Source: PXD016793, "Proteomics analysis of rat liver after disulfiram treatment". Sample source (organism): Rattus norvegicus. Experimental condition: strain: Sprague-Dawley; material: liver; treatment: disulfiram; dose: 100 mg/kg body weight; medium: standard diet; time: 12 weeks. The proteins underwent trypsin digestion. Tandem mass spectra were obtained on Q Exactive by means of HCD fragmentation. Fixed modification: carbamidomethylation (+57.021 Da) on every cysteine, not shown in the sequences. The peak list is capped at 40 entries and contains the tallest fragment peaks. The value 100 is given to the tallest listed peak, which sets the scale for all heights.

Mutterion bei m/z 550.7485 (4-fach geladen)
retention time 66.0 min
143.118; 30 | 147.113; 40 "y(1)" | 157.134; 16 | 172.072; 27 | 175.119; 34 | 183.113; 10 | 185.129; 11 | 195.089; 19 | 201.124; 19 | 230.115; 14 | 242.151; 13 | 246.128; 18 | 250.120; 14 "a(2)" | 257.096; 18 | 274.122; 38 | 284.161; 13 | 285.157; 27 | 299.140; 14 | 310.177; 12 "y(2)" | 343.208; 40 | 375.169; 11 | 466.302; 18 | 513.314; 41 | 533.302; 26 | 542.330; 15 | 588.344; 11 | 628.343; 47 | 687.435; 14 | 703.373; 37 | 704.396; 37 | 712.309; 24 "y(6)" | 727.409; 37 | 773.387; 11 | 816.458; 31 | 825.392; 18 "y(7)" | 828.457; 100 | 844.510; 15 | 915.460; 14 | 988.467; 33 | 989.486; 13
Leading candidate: NYGHFPGTNSHYLGGCQYK (fairly high, 90%)
Modified residues: only the fixed ones; Elemental formula: C98H134N28O29S; Calculated mass: 2198.9592 Da; Error: +2.6 ppm; Bonds covered: 4 of 18; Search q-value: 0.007; From protein: Calcium-independent phospholipase A2-gamma (Pnpla8, D3ZRC4); Observed mass: 2198.965 Da; Order not shown by the fragments: N1-Y12, G14-Q17